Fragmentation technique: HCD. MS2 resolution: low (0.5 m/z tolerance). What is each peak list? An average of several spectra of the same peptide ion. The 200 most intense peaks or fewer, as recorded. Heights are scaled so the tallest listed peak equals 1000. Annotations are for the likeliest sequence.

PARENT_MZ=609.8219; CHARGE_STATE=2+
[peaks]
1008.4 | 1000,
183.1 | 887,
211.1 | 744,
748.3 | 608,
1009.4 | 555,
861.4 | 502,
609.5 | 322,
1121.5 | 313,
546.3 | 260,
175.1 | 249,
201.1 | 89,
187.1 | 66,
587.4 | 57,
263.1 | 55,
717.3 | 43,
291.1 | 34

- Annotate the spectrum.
  175.1 (y1 +R), 546.3 (y4 +EEL), 748.3 (y6 +SD), 861.4 (y7 +I), 1008.4 (y8 +F), 1121.5 (y9 +L), 211.1 (b2 +PL), 183.1 (a2), 1009.4 (y8+i)

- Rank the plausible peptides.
  PLFISDEELR
Estimated confidence: very high, 99%
Competing matches: none found